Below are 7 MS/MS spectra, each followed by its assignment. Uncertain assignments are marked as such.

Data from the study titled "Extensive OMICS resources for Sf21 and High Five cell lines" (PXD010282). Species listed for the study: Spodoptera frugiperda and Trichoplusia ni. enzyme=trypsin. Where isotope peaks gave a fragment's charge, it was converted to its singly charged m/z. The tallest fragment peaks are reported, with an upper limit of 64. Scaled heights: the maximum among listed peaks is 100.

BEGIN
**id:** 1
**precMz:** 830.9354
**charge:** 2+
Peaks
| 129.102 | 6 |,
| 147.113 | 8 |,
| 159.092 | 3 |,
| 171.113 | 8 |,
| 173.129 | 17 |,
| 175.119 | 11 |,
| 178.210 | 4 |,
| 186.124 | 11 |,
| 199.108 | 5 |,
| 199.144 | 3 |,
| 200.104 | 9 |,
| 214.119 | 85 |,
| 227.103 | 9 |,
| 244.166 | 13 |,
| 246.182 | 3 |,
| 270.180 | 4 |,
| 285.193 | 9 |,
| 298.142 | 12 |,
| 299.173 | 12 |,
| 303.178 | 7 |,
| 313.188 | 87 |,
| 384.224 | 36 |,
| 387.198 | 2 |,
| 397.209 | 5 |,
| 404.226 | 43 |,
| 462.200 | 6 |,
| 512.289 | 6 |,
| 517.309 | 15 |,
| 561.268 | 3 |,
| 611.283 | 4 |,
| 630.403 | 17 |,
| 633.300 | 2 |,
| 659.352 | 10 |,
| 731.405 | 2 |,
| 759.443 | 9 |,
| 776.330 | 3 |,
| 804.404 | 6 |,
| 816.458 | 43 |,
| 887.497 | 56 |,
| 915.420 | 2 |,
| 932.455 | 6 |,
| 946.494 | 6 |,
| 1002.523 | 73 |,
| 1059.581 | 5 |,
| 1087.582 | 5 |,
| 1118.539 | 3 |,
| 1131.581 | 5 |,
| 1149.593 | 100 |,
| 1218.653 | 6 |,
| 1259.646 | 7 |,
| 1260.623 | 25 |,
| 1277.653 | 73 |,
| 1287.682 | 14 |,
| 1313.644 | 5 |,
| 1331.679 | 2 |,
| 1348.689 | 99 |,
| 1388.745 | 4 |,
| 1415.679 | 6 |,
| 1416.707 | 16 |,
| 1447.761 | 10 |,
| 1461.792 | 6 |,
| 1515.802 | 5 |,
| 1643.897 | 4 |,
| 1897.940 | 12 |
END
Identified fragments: 175.12 y1, 303.18 y2, 404.23 y3, 517.31 y4, 759.44 y6, 816.46 y7, 887.50 y8, 1002.52 y9, 1149.59 y10, 1277.65 y11, 1348.69 y12, 1447.76 y13, 214.12 b2, 313.19 b3, 384.22 b4, 512.29 b5, 659.35 b6, 387.20 y3-NH3, 1131.58 y10-H2O, 1259.65 y11-H2O, 1260.62 y11-NH3, 186.12 a2, 285.19 a3, 171.11 internal VA, 199.14 internal VV, 200.10 internal AQ, 270.18 internal VVA, 299.17 internal VAQ, 462.20 internal AQFD
Proposed sequence: [Carbamyl]-AVVAQFDAGELITQR
Certainty: good

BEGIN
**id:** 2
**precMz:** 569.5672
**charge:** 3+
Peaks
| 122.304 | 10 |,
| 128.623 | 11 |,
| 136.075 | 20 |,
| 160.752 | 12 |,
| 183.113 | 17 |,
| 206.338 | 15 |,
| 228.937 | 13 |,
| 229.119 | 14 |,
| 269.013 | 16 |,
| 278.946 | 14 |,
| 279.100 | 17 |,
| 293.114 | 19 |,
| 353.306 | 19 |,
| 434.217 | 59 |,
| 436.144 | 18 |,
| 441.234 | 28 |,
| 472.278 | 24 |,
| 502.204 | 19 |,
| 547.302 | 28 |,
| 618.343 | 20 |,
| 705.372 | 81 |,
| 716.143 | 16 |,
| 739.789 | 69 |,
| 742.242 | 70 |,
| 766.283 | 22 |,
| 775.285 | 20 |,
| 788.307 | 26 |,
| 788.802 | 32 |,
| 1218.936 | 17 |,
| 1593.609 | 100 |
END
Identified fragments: 434.22 y3, 547.30 y4, 618.34 y5, 705.37 y6, 739.79 y13++, 1593.61 y14, 229.12 b2, 742.24 b7, 788.31 y14-H2O++, 788.80 y14-NH3++
Proposed sequence: LDGMTADEMSALMQR with a calcium ion in place of two protons (+37.947 Da); the site is not settled
Certainty: good

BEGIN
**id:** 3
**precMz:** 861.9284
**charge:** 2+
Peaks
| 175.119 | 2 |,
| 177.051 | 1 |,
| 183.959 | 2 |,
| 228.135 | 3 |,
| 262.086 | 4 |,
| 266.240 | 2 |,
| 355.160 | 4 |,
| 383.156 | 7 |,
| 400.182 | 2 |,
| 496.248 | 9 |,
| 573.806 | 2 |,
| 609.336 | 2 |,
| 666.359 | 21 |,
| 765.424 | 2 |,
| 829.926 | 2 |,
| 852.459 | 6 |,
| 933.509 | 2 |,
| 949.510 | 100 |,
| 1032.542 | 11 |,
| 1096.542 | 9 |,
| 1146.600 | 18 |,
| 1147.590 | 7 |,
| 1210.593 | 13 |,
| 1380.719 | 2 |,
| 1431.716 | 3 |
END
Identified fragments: 175.12 y1, 496.25 y4, 609.34 y5, 666.36 y6, 765.42 y7, 852.46 y8, 949.51 y9, 1096.54 y10, 1210.59 y11, 228.14 b2, 400.18 b4, 1032.54 y10-CH4SO, 1431.72 y14-CH4SO, 383.16 b4-NH3, 829.93 precursor-CH4SO++, 262.09 internal NM[Oxidation]
Proposed sequence: LNN[Deamidated]GINM[Oxidation]PSVGLGTYR
Certainty: good

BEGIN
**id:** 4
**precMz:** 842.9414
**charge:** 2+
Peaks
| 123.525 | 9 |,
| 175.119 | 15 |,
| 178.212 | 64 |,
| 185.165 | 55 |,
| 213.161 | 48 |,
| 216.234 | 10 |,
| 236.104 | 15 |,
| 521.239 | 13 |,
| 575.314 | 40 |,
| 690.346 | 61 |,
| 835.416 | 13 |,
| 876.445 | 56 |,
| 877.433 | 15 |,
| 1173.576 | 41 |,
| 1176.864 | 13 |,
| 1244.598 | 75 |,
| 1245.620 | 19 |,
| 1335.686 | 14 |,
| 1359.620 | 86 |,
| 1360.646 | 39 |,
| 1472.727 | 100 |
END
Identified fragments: 175.12 y1, 575.31 y5, 690.35 y6, 876.45 y8, 1173.58 y11, 1244.60 y12, 1359.62 y13, 1472.73 y14, 213.16 b2, 185.17 a2
Proposed sequence: VLLDAD[Dehydrated]SLSVDSALER
Certainty: tentative
Competing matches: VLLDADS[Dehydrated]LSVDSALER, speculative

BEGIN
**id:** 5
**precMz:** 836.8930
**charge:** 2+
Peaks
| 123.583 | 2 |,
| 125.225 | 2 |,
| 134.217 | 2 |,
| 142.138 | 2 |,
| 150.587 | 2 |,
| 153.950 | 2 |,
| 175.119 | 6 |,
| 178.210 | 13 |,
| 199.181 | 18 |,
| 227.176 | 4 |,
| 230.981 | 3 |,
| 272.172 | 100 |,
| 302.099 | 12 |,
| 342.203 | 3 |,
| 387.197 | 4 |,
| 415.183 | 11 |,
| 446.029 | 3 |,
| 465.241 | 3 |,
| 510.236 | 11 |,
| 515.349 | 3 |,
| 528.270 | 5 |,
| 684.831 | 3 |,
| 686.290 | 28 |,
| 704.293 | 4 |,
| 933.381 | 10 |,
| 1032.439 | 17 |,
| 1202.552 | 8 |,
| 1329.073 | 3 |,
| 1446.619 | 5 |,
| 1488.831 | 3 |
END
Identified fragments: 175.12 y1, 272.17 y2, 387.20 y3, 704.29 y5, 933.38 y7, 1032.44 y8, 1202.55 y10, 1446.62 y12, 227.18 b2, 342.20 b3, 528.27 b5, 686.29 y5-H2O, 199.18 a2, 302.10 internal DEG, 415.18 internal IDEG
Proposed sequence: LIDEGIVNDW[Oxidation]DDPR
Certainty: fair

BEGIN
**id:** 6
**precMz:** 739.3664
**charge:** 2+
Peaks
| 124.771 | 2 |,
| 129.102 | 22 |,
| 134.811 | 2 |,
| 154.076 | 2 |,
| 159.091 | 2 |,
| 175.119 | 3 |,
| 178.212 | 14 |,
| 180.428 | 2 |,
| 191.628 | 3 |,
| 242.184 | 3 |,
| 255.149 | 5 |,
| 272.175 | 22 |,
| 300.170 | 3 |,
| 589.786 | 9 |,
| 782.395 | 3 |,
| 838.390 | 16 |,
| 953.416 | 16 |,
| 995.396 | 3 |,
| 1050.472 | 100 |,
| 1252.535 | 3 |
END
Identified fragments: 175.12 y1, 838.39 y7, 953.42 y8, 1050.47 y9, 589.79 y10++, 300.17 b2, 272.18 a2, 159.09 imm W
Proposed sequence: WLKPN[Deamidated]GNMYPTR
Certainty: good

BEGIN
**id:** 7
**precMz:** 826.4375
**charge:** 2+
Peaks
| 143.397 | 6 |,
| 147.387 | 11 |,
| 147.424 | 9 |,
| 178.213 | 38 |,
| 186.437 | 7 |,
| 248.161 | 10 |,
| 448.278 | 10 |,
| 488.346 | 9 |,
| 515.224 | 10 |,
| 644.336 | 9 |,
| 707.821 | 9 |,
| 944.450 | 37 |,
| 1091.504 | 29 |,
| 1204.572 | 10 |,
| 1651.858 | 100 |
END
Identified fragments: 248.16 y2, 448.28 y4, 944.45 b8, 1091.50 b9, 1204.57 b10, 1651.86 precursor
Proposed sequence: IRSEQTNN[Deamidated]FIVTTK
Certainty: tentative
Competing matches: IRSEQTN[Deamidated]NFIVTTK, speculative